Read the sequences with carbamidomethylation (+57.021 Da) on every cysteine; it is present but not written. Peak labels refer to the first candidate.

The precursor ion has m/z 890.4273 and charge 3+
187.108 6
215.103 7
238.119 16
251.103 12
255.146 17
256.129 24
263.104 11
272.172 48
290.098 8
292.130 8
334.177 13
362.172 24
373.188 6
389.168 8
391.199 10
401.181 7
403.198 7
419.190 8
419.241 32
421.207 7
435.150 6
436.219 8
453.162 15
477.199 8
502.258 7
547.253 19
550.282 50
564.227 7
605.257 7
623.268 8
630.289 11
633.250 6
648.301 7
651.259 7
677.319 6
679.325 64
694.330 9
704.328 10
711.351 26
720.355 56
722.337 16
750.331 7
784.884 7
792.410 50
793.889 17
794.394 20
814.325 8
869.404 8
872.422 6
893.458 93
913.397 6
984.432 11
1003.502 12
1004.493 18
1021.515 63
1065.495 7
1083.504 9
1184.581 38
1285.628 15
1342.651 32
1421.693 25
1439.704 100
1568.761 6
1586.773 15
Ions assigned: int(DV-CO) at 187.108, int(DV) at 215.103, int(PGT-H2O) at 238.119, int(YS) at 251.103, y2-NH3 at 255.146, int(PGT) at 256.129, int(FD) at 263.104, y2 at 272.172, int(SSD) at 290.098, int(YQ) at 292.130, b3 at 334.177, int(DVF) at 362.172, int(SSDV) at 389.168, b4-H2O at 403.198, int(PGTY) at 419.190, y3 at 419.241, b4 at 421.207, int(YSSD) at 453.162, int(DVFD) at 477.199, y8-H2O²⁺ at 502.258, int(PGTYQ) at 547.253, y4 at 550.282, b6-H2O at 605.257, b6 at 623.268, int(PGTYQT) at 648.301, y5 at 679.325, b7-H2O at 704.328, y12-H2O²⁺ at 711.351, y12²⁺ at 720.355, b7 at 722.337, y13-H2O²⁺ at 784.884, y6 at 792.410, y13²⁺ at 793.889, y13²⁺+i at 794.394, b8 at 869.404, y7 at 893.458, b9 at 984.432, y8-H2O at 1003.502, y8-NH3 at 1004.493, y8 at 1021.515, b10-H2O at 1065.495, b10 at 1083.504, y9 at 1184.581, y10 at 1285.628, y11 at 1342.651, y12-H2O at 1421.693, y12 at 1439.704, y13-H2O at 1568.761, y13 at 1586.773
Putative IDs:
- GIYSSDVFDVFPGTYQTLEMFPR	99%
PTMs: none
Elemental formula: C124H177N27O37S
Intensity explained: 91%
Backbone bonds with an ion: 18 of 22
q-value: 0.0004
Measured neutral mass: 2668.260 Da
Residues the ladder does not order: G1-Y3, S5-D6, P22-R23

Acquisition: organism=Ursus arctos arctos. Digestion was done with trypsin. The fragmentation method was HCD, and the measurements were made on Q Exactive HF.